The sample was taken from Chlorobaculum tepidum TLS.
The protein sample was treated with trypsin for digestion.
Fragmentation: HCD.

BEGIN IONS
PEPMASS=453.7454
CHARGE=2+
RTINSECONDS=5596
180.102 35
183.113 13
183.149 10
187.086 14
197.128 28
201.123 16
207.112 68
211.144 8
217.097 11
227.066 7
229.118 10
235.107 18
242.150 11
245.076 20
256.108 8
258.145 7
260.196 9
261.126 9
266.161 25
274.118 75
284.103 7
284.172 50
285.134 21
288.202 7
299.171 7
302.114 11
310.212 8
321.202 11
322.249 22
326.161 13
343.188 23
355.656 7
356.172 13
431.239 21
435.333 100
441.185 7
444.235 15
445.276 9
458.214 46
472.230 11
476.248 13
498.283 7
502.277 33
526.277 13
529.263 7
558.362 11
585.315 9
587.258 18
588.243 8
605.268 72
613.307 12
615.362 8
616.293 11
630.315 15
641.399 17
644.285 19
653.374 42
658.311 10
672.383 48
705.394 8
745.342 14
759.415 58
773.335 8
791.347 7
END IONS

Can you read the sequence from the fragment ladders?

The precursor appears at m/z 453.7454 with charge 2+; its neutral mass is 905.476 Da.

y-ion ladder, read starting at the C-terminus, from H2O plus a proton (19.018):
y2 284.172: +265.154 = maybe H + K; order not shown
y3 431.239: +147.067 = F
y4 502.277: +71.038 = A
y5 615.362: +113.085 = L/I
y6 672.383: +57.021 = G
y7 759.415: +87.032 = S
The whole peptide (MH+) lies 147.07 above the last y ion, matching F

Take a proton (1.007) as the start and read the b series from the N-terminus:
b2 235.107: +234.100 = maybe A + Y, or F + S, or H + P; order not shown
b? 476.248: +241.141 = maybe L/I + Q; order not shown
What remains between the final b ion and the whole peptide (MH+, less water)? 412.22 = a stretch of undetermined residues

From these steps alone: FSGLAF(265.154 Da). L stands for leucine or isoleucine, which have the same mass.

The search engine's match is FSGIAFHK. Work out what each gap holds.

265.154 = HK (calculated 265.154)
Whole peptide: calculated 905.476 Da, measured 905.476.

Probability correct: 0.99
Interpreted peaks: y2 at 284.172; y3 at 431.239; y4 at 502.277; y5 at 615.362; y6 at 672.383; y7 at 759.415; b2 at 235.107; b5 at 476.248; y2-H2O at 266.161; b2-H2O at 217.097; b3-H2O at 274.118; a2 at 207.112; internal GIA at 242.150; internal SGI at 258.145; internal AFH at 356.172